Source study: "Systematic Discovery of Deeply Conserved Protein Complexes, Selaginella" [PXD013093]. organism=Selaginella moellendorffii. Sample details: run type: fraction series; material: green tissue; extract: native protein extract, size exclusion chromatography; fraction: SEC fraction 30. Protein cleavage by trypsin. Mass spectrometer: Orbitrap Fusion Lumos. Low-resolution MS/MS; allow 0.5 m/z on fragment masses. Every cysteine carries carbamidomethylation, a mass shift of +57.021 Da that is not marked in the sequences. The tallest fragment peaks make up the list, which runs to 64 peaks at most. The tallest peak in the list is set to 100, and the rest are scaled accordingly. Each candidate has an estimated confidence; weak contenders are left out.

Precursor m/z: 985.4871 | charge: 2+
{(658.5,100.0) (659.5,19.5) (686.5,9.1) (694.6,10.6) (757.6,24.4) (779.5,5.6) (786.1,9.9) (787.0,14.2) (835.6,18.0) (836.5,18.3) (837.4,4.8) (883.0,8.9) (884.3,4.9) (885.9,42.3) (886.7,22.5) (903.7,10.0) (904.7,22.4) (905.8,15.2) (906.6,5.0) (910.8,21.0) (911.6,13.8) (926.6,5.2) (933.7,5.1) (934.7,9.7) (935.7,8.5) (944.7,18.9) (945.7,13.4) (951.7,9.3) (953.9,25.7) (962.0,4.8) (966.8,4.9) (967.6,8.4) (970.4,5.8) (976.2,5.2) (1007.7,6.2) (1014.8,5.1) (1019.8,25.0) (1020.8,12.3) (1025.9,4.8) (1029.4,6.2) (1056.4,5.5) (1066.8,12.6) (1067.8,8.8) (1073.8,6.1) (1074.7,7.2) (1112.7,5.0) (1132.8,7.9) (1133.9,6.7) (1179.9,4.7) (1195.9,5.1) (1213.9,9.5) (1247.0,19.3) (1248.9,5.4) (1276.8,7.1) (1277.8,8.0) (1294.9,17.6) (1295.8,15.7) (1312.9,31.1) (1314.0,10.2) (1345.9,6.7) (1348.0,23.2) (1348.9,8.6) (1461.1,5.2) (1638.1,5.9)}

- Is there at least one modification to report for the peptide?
  Yes; oxidation on M5.

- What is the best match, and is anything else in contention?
  FGTGM[+15.9949]ITNLDFVPEVSAR
Confidence: 0.99
Close rivals: none found

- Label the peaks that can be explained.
  658.5 y6+ | 659.5 y6+ iso1 | 757.6 y7+ | 904.7 y8+ | 905.8 y8+ iso1 | 933.7 b9-H2O+ | 934.7 b9-NH3+ | 951.7 b9+ | 1019.8 y9+ | 1020.8 y9+ iso1 | 1066.8 b10+ | 1067.8 b10+ iso1 | 1132.8 y10+ | 1133.9 y10+ iso1 | 1195.9 b11-H2O+ | 1213.9 b11+ | 1247.0 y11+ | 1294.9 b12-H2O+ | 1312.9 b12+ | 1314.0 b12+ iso1 | 1348.0 y12+ | 1348.9 y12+ iso1 | 1461.1 y13+ | 1638.1 b15+

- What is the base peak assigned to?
  Assignment for m/z 658.5: y6+, i.e. the last 6 residues (PEVSAR), charge 1+.

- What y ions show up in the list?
  y6, y7, y8, y9, y10, y11, y12 and y13.

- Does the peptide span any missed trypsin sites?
  No site was missed.

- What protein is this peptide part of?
  Rhodanese domain-containing protein (SELMODRAFT_92035, D8REU8), residues 43 to 60.